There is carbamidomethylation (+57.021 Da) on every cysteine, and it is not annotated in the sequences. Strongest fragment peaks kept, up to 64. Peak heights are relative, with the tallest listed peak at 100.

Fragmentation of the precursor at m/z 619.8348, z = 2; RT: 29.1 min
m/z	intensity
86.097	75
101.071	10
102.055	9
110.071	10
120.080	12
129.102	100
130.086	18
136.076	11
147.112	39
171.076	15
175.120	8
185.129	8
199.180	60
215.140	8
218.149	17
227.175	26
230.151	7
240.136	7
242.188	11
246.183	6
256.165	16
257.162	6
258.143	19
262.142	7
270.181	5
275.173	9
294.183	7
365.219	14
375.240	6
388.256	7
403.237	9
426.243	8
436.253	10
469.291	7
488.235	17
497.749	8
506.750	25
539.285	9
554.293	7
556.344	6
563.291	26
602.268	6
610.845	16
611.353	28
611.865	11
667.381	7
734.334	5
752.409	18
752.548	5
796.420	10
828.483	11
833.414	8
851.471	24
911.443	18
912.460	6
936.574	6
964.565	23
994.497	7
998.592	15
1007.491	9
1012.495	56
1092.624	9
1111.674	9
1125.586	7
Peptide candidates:
1. ILTDEKTFGSK (0.99)
Molecular formula: C55H91N13O19
Theoretical neutral mass: 1237.6554 Da
Cleavages seen: 7 of 10
Organism: Nasonia vitripennis
Measured neutral mass: 1237.655 Da
Stretches of unproven order: T7-S10
Marked peaks: [(86.097, "immonium L/I"), (102.055, "immonium E"), (120.080, "immonium F"), (129.102, "y1-H2O"), (130.086, "y1-NH3"), (147.112, "y1"), (199.180, "a2"), (215.140, "internal-LT"), (227.175, "b2"), (230.151, "internal-KT"), (240.136, "internal-EK-H2O"), (258.143, "internal-EK"), (497.749, "y9-H2O(2+)"), (506.750, "y9(2+)"), (539.285, "y5"), (554.293, "y10-H2O(2+)"), (563.291, "y10(2+)"), (667.381, "y6"), (796.420, "y7"), (911.443, "y8"), (994.497, "y9-H2O"), (1012.495, "y9"), (1125.586, "y10")]
Probable second peptide in the scan: KLGIVLKPEDK (2+), giving b2 242.188, y2 262.142, y4 488.235, y7 828.483, y9 998.592, y10 1111.674

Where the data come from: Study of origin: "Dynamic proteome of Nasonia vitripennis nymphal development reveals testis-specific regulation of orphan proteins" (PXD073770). Species: Nasonia vitripennis. Proteolysis: trypsin. Instrument: Q Exactive HF.